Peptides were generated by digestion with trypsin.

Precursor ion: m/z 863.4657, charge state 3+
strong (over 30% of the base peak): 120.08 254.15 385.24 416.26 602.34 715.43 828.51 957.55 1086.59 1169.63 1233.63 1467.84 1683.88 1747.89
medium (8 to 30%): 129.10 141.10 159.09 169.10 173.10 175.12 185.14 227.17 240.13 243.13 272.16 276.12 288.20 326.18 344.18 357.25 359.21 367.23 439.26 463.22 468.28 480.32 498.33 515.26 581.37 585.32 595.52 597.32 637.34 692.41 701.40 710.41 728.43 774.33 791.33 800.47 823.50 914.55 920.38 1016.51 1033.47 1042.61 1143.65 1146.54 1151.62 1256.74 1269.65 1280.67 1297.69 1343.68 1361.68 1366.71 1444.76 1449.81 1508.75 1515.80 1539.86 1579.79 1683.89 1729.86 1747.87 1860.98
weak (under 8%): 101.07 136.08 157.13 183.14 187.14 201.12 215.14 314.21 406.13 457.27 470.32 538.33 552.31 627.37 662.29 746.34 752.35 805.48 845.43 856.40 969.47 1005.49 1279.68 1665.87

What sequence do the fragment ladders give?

In neutral form, the 3+ precursor at m/z 863.4657 has a mass of 2587.375 Da.

Stepping through the y ions from the C-terminus, beginning from water plus a proton (19.018):
y1 175.12: +156.10 = R
y2 288.20: +113.08 = L/I
y3 416.26: +128.06 = Q
y4 602.34: +186.08 = W
y5 715.43: +113.09 = L/I
y6 828.51: +113.08 = L/I
y7 957.55: +129.04 = E
y8 1086.59: +129.04 = E
y9 1233.63: +147.04 = M(+15.99)
y10 1361.68: +128.05 = Q
y11 1508.75: +147.07 = F
y12 1579.79: +71.04 = A
y14 1747.89: +168.10 = possibly A + P
y15 1860.98: +113.09 = L/I
Whole peptide (MH+) minus the last y ion: 727.40 = a gap, left open

Series: b; read from: N-terminus; start: a proton (1.007):
b ion 272.16: +271.15 = a gap, left open
b ion 385.24: +113.08 = L/I
b ion 498.33: +113.09 = L/I
b ion 627.37: +129.04 = E
b ion 728.43: +101.06 = T

Together the steps give <gap 271.15>LLETL<gap 168.10>AFQM(+15.99)EELLWQLR, with each open stretch written as its mass. Each L may be isoleucine.

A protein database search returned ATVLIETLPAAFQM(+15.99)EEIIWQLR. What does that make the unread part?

Gap 271.15 -> ATV (271.153)
Gap 168.10 -> PA (168.090)
The whole peptide comes to 2587.372 Da, against 2587.375 measured.

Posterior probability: 99%
Peak identities:
602.34: y4+
1747.89: y14+
254.15: b3-H2O+
715.43: y5+
1086.59: y8+
828.51: y6+
957.55: y7+
385.24: b4+
1169.63: y9-CH4SO+
120.08: imm(F)
416.26: y3+
1233.63: y9+
1683.88: y14-CH4SO+
240.13: internal PAA
1361.68: y10+
710.41: b7-H2O+
175.12: y1+
272.16: b3+
823.50: b8-H2O+
1444.76: y11-CH4SO+
288.20: y2+
1297.69: y10-CH4SO+
1508.75: y11+
169.10: internal PA
498.33: b5+
159.09: imm(W)
1729.86: y14-H2O+
1343.68: y10-H2O+
728.43: b7+
1860.98: y15+
357.25: a4+
367.23: b4-H2O+
344.18: internal IET
1579.79: y12+
1515.80: y12-CH4SO+
480.32: b5-H2O+
227.17: internal LI
141.10: internal PA-CO
243.13: internal IE
585.32: y4-NH3+
101.07: imm(Q)
662.29: internal PAAFQM(+15.99)
627.37: b6+
215.14: internal TL
457.27: internal LIET
314.21: internal TVL
406.13: internal M(+15.99)EE